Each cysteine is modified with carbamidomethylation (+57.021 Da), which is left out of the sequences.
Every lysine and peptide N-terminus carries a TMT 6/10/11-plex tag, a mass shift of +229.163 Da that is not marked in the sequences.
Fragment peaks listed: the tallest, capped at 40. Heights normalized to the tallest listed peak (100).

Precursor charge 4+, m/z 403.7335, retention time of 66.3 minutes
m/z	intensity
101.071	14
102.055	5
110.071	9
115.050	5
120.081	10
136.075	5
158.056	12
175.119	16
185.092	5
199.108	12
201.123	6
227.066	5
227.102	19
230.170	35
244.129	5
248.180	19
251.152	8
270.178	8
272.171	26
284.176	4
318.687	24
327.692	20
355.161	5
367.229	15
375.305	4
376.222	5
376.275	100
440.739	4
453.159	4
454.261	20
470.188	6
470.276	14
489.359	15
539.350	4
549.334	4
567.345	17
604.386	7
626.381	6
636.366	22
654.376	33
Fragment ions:
m/z 376.28: y1 +K
m/z 489.36: y2 +I
m/z 604.39: y3 +D
m/z 367.23: b1 +H
m/z 454.26: b2 +S
m/z 567.35: b3 +L
m/z 284.18: b3++
m/z 654.38: b4 +S
m/z 327.69: b4++
m/z 376.22: b5++ +P
m/z 440.74: b6++ +E
m/z 549.33: b3-H2O
m/z 636.37: b4-H2O
m/z 318.69: b4-H2O++
m/z 539.35: a3
m/z 626.38: a4
m/z 185.09: int SP
m/z 199.11: int PE-CO
m/z 201.12: int SL
m/z 227.10: int PE
m/z 355.16: int PEQ
m/z 470.19: int PEQD
m/z 101.07: immonium Q
m/z 102.06: immonium E
m/z 110.07: immonium H
m/z 230.17: intact tag
Candidate sequences:
1. HSLSPEQDIK (confident, 99%)
Mods: only the fixed ones; Molecular formula: C65[13C]8H120N16[15N]2O22; Explained intensity: 75%; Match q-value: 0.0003; Precursor neutral mass: 1610.905 Da; Residues the ladder does not order: none

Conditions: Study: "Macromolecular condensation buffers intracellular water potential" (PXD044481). Taxonomy: Mus musculus. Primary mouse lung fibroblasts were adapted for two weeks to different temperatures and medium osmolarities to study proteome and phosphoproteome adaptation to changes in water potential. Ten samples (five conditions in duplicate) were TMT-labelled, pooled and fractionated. Sample details: material: primary lung fibroblasts; tmt channels: control, hypoosmotic, hyperosmotic, low temperature, high temperature (duplicates) mixed in one run. Proteins were subjected to digestion with trypsin. These are HCD spectra acquired on Q Exactive.